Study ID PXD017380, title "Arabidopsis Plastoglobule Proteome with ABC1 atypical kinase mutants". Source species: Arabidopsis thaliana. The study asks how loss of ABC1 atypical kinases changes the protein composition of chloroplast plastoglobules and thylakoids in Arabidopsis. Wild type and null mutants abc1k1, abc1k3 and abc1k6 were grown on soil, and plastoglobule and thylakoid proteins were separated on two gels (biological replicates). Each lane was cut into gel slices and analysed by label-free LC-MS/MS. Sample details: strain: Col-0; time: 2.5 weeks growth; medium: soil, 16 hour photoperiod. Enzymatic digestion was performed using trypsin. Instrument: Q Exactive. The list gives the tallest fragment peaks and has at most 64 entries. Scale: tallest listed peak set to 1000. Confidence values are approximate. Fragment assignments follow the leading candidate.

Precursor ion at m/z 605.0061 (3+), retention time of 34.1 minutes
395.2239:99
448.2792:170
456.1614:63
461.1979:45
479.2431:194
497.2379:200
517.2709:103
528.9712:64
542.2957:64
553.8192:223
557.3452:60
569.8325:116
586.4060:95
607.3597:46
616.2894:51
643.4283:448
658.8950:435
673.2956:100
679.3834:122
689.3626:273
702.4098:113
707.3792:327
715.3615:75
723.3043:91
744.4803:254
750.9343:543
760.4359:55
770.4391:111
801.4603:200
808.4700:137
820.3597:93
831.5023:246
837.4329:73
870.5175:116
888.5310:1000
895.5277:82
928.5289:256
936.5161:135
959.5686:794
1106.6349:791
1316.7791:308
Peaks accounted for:
b5+	497.2379
y11++	553.8192
y5+	586.4060
y6+	643.4283
y13++	658.8950
a7+	679.3834
b7-H2O+	689.3626
y14++	702.4098
b7+	707.3792
y7+	744.4803
y15++	750.9343
y16++	801.4603
y8+	831.5023
b8-NH3+	837.4329
y9-H2O+	870.5175
y9+	888.5310
y10+	959.5686
y11+	1106.6349
y13+	1316.7791
First choice: PNTPSPIFAGSTGGLLRK, probability 99%
PTMs: none | Formula: C81H133N23O24 | Precursor error: +3.9 ppm | Matched intensity: 75% | Cleavages seen: 11 of 17 | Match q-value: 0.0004 | Order not shown by the fragments: P1-N2, P6-I7, G14-K18